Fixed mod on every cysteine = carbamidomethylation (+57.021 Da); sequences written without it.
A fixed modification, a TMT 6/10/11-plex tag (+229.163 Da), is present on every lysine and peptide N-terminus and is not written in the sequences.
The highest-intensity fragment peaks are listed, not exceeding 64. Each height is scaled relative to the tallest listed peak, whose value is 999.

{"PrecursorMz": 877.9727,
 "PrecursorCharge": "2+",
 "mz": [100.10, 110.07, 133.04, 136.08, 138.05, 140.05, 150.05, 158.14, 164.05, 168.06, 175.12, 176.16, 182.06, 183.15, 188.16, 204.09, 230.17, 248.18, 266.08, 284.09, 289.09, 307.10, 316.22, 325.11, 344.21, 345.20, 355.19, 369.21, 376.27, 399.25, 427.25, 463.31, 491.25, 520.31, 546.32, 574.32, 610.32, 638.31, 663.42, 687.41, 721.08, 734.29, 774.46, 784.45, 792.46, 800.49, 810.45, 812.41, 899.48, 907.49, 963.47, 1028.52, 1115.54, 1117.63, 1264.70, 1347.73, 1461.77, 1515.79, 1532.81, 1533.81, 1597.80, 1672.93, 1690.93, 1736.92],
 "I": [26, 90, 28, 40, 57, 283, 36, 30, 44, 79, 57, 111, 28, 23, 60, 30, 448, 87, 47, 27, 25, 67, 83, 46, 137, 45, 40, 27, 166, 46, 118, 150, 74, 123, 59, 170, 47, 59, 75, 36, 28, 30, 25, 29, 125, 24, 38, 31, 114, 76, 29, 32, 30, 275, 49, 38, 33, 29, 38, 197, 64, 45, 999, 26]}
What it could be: {"NM(+15.99)FPIDESISK": 0.99}
Modified residues: oxidation on M2; Share of listed intensity explained: 41%; Bonds covered: 8 of 10; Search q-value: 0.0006; Source protein: Hemicentin-1-like von Willebrand factor A domain-containing protein (NEMVEDRAFT_v1g242345, A7S2A9)
Peak annotations:
y1 376.27
y2 463.31
y4 663.42
y5 792.46
y6 907.49
y8 1117.63
y9 1264.70
b1 344.21
b2 491.25
b3 638.31
b6 963.47
y5-H2O 774.46
y10-CH4SO 1347.73
b2-CH4SO 427.25
b3-CH4SO 574.32
b5-CH4SO 784.45
b6-CH4SO 899.48
b7-CH4SO 1028.52
a1 316.22
a3 610.32
tag ion 230.17

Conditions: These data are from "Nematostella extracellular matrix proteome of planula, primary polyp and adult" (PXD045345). The sample was prepared from Nematostella vectensis. Sample conditions: material: decellularized mesoglea (extracellular matrix). Protease for the digest: trypsin. Analysis was carried out on Q Exactive.